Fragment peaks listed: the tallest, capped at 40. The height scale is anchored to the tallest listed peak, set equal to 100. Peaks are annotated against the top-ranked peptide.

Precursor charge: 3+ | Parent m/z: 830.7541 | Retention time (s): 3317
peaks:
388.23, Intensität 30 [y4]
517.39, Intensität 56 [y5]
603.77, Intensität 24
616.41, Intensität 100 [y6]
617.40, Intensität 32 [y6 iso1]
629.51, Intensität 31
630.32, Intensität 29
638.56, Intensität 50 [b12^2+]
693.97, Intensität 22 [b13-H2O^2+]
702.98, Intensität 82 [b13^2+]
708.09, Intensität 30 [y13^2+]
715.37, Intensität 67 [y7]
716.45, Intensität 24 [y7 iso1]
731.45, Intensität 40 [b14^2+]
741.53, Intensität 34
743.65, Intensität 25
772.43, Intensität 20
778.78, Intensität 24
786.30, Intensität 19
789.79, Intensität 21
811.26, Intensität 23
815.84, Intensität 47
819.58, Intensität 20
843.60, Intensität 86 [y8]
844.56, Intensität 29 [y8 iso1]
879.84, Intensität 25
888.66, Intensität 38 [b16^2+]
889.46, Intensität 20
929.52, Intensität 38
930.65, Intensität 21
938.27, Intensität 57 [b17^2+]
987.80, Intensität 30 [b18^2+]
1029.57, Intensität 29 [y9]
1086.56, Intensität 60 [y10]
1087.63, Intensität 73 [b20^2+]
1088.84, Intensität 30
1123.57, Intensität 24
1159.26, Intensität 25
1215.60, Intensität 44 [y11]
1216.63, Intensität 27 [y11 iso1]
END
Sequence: QGHTPVEQAQQAEGWQVVEAAAR, high, 90%
Calculated monoisotopic mass: 2489.2047 Da; Precursor error: +14.3 ppm; Share of listed intensity explained: 67%; Backbone bonds with an ion: 10 of 22; Neutral mass: 2489.240 Da

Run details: Experimental condition: organism: Azotobacter chroococcum; strain: NCIMB 8003; material: cells. Protease: trypsin. Spectra were recorded on Orbitrap Fusion using CID fragmentation. The fragment scans are low resolution (about ±0.5 m/z).